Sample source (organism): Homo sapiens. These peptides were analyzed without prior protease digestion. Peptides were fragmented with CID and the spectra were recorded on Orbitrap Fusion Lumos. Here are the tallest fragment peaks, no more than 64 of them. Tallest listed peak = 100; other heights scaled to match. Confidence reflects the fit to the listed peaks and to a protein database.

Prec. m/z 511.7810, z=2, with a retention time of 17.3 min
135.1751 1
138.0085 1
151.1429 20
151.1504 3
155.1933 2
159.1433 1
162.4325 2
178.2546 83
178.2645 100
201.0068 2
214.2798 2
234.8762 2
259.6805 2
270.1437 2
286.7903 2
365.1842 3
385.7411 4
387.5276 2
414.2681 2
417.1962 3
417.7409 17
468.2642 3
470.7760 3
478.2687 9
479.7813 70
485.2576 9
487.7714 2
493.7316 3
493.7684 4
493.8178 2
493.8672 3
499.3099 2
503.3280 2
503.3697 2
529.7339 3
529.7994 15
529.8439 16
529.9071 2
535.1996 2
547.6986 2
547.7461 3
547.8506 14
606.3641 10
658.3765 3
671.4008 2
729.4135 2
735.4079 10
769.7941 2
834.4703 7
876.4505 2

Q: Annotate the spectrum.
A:
479.7813  precursor-CH4SO++
417.7409  y7++
735.4079  y6
606.3641  y5
478.2687  y4
834.4703  y7
385.7411  y7-CH4SO++
468.2642  y8++
658.3765  b6
365.1842  y3
417.1962  b4
270.1437  b3-H2O
876.4505  b8
729.4135  b7
414.2681  y4-CH4SO

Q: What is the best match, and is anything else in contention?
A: STVEKIAM[Oxidation]K (secure, 99%)

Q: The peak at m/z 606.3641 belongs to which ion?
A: m/z 606.3641 is y5: the last 5 residues (KIAMK), charge 1+.